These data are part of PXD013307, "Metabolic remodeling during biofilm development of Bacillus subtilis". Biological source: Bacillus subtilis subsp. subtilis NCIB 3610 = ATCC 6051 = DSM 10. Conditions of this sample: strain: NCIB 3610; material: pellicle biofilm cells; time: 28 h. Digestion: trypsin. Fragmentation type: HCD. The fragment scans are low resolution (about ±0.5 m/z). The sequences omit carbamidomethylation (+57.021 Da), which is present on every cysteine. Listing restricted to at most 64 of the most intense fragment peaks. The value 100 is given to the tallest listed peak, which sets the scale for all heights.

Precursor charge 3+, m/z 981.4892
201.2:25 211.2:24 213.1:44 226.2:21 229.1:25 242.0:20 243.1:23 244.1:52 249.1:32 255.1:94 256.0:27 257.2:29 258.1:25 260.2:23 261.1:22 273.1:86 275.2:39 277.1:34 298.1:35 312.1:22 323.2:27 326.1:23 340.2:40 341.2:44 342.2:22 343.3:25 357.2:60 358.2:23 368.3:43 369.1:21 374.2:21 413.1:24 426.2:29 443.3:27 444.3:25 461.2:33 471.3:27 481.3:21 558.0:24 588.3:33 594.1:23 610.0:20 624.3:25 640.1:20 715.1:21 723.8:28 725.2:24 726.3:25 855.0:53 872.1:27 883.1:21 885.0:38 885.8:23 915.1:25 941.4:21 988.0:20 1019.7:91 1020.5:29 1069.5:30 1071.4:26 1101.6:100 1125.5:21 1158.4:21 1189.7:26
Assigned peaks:
mz,ion
255.1,b3-H2O
257.2,y2-H2O
273.1,b3
275.2,y2
368.3,b4-H2O
588.3,y5
723.8,y12++
1019.7,y17++
1189.7,y10
Likeliest peptide: ANSIQDIYPLSYMQEGM[Oxidation]LFHSLLQK
Match probability: 85%
Close rivals: ANSIQDIYPLSYM[Oxidation]QEGMLFHSLLQK - 5%
Mods: oxidation on M17 | Formula: C132H204N32O40S2 | Theoretical neutral mass: 2941.4354 Da | Precursor error: +3.5 ppm | From protein: Plipastatin synthase subunit D (ppsD, P94459) | Measured neutral mass: 2941.446 Da | Stretches of unproven order: A1-S3, I4-Y8, P9-M13, Q14-E15, G16-H20, S21-L23, Q24-K25